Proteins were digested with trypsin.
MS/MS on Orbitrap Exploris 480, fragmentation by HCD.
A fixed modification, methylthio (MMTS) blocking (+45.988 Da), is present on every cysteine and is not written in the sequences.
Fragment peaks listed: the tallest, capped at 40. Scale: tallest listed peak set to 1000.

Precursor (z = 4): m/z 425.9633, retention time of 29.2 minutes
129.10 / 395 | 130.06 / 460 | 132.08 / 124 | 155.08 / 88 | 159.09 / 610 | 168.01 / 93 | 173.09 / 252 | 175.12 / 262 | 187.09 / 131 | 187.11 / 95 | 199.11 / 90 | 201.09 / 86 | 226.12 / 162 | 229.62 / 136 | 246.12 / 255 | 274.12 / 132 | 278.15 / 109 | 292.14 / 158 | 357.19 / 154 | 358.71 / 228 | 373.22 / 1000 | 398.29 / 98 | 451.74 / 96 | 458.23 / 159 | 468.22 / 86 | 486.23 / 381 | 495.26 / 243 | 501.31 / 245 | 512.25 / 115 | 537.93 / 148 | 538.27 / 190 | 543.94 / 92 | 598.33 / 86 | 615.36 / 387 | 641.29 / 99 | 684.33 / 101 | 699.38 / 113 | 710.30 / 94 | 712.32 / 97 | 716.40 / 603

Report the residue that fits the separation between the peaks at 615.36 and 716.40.
Gap 101.04: threonine (T), residue mass 101.05.

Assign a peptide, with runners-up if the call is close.
AEREPESWTNKPTR (0.99)

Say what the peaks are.
y1 at 175.12 | y3 at 373.22 | y3 2+ at 187.11 | y4 at 501.31 | y5 at 615.36 | y6 at 716.40 | y6 2+ at 358.71 | y7 2+ at 451.74 | y8 2+ at 495.26 | y13 3+ at 543.94 | b2 at 201.09 | b3 at 357.19 | b4 at 486.23 | b5 2+ at 292.14 | b6 at 712.32 | y5-NH3 at 598.33 | y6-NH3 at 699.38 | b4-H2O at 468.22 | a2 at 173.09 | a4 at 458.23 | a6 at 684.33 | internal PT at 199.11 | internal SW-CO at 246.12 | internal SW at 274.12 | internal EREP at 512.25 | imm. W at 159.09

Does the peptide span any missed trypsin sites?
The chain stayed uncut after R3, which makes 1.

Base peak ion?
The ion y3 accounts for m/z 373.22: the last 3 residues (PTR), charge 1+.